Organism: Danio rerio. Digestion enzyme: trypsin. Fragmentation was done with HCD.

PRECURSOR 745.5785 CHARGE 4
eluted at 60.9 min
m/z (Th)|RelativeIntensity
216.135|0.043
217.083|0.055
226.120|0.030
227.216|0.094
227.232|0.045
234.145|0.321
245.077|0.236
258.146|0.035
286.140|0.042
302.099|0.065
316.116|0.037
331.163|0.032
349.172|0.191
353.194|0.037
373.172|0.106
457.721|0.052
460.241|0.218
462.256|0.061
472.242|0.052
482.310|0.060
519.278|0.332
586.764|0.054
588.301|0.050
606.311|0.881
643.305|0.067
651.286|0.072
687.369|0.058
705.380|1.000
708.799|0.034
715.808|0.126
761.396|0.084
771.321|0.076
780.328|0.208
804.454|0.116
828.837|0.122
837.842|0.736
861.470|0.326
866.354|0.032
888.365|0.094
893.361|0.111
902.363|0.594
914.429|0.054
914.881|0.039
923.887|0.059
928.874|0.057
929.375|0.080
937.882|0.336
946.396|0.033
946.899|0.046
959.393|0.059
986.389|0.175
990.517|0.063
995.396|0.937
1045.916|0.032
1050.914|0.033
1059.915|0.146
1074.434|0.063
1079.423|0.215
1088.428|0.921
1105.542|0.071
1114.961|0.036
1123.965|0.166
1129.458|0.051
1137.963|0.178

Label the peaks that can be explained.
y2: 234.145
y3: 349.172
y4: 462.256
y5: 519.278
y6: 606.311
y7: 705.380
y7 2+: 353.194
y8: 804.454
y9: 861.470
y10: 990.517
y11: 1105.542
b5: 643.305
b7: 914.429
b7 2+: 457.721
b9 2+: 586.764
b10 2+: 651.286
b11 2+: 715.808
b12 2+: 780.328
b13 2+: 837.842
b14 2+: 902.363
b15 2+: 937.882
b16 2+: 995.396
b17 2+: 1059.915
b18 2+: 1088.428
b19 2+: 1137.963
y2-H2O: 216.135
y3-H2O: 331.163
y6-H2O: 588.301
y7-H2O: 687.369
b12-H2O 2+: 771.321
b13-H2O 2+: 828.837
b14-H2O 2+: 893.361
b15-H2O 2+: 928.874
b15-NH3 2+: 929.375
b16-H2O 2+: 986.389
b17-H2O 2+: 1050.914
b18-H2O 2+: 1079.423
b19-NH3 2+: 1129.458
int. DE-CO: 217.083
int. DE: 245.077
int. SGL: 258.146
int. EGV: 286.140
int. DEG: 302.099
int. DEA: 316.116
int. SGLD: 373.172

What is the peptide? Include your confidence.
EELRDRDEEEEEDEADEGVVSGLDSK
Posterior probability: 0.99
Other contenders: nothing close

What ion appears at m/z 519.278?
It is y5 at m/z 519.278: the last 5 residues (GLDSK), charge 1+.

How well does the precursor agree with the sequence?
Calculated m/z: 745.5760; error: +3.4 ppm.

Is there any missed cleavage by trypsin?
2 left uncut: after R4 and R6.